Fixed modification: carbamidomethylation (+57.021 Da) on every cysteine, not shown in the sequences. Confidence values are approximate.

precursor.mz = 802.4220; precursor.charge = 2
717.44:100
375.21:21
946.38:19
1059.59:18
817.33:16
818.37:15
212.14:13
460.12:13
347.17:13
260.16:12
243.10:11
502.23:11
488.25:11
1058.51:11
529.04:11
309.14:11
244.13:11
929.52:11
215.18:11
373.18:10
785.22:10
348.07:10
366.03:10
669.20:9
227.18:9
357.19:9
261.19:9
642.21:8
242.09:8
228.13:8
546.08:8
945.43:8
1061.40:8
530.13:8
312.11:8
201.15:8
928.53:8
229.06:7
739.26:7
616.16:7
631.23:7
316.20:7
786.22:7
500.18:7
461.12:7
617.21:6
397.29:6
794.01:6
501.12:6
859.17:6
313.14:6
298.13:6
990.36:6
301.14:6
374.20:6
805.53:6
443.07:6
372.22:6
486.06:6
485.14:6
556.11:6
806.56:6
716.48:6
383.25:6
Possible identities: {"GNPGGYLQSVEEILK": "99%"}
PTMs: none; Bonds covered: 6 of 14; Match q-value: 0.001; Protein match: Carboxy-terminal processing protease CtpB (ctpB, O35002); Position in protein: 251-265; Observed mass: 1602.829 Da
Fragment annotation:
- y2, 260.16
- y3, 373.18
- y4, 502.23
- y7, 817.33
- y8, 945.43
- y9, 1058.51
- b6, 546.08
- y2-H2O, 242.09
- y2-NH3, 243.10
- y4-NH3, 485.14
- b4-NH3, 309.14
- b5-NH3, 366.03
- b6-NH3, 529.04
- b7-NH3, 642.21
- a4, 298.13

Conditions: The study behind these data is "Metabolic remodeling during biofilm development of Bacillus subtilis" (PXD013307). Sample origin: Bacillus subtilis subsp. subtilis NCIB 3610 = ATCC 6051 = DSM 10. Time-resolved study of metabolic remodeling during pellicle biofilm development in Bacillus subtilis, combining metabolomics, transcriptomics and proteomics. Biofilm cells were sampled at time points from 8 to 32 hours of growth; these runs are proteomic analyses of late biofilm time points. Conditions of this sample: strain: NCIB 3610; material: pellicle biofilm cells; time: 28 h. The proteins underwent trypsin digestion. Fragmentation was done with HCD. Fragment m/z values are accurate only to about 0.5.